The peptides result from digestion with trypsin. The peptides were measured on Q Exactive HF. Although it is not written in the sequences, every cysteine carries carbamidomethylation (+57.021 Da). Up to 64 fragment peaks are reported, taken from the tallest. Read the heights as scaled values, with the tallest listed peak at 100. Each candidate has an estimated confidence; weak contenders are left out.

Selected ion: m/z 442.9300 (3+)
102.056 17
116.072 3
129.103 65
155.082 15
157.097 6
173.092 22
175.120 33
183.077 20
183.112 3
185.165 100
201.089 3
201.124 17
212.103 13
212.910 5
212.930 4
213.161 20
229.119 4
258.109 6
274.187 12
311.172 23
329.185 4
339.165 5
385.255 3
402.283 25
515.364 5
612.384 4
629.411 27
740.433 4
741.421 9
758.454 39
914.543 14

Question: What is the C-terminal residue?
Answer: Arginine (R).

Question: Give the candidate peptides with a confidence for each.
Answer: LVEAGVENIKVR [secure, 99%]

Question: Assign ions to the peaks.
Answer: 102.056 E immonium | 129.103 internal-GV-CO | 157.097 internal-GV | 173.092 internal-EA-CO | 175.120 y1 | 183.077 internal-EA-H2O | 185.165 a2 | 201.089 internal-EA | 201.124 internal-VE-CO | 213.161 b2 | 229.119 internal-VE | 258.109 internal-EAG | 274.187 y2 | 385.255 y3-NH3 | 402.283 y3 | 515.364 y4 | 612.384 y5-NH3 | 629.411 y5 | 741.421 y6-NH3 | 758.454 y6 | 914.543 y8